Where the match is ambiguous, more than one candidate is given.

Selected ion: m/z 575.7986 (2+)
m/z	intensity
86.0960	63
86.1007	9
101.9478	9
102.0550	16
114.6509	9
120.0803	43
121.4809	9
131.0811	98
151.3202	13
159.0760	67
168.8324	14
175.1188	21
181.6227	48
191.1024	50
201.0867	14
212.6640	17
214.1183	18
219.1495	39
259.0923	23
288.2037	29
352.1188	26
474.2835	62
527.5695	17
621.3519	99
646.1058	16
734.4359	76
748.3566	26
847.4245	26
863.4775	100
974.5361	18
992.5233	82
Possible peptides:
1) SAEELFWLR	0.99
Mods: none
Elemental formula: C54H79N13O15
Monoisotopic mass: 1149.5819 Da
Matched intensity: 68%
Cleavages seen: 7 of 8
Stretches of unproven order: S1-A2
Annotated peaks:
86.0960	63	immonium L/I
86.1007	9	?
101.9478	9	?
102.0550	16	immonium E
114.6509	9	?
120.0803	43	immonium F
121.4809	9	?
131.0811	98	a2
151.3202	13	?
159.0760	67	b2
168.8324	14	?
175.1188	21	y1
181.6227	48	?
191.1024	50	?
201.0867	14	int AE
212.6640	17	?
214.1183	18	?
219.1495	39	?
259.0923	23	int EE
288.2037	29	y2
352.1188	26	?
474.2835	62	y3
527.5695	17	?
621.3519	99	y4
646.1058	16	?
734.4359	76	y5
748.3566	26	?
847.4245	26	?
863.4775	100	y6
974.5361	18	?
992.5233	82	y7

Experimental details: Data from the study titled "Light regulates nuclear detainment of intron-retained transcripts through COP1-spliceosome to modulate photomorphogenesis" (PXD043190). Derived from Arabidopsis thaliana. The protein sample was treated with trypsin for digestion. MS instrument: Orbitrap Fusion | fragmentation: HCD.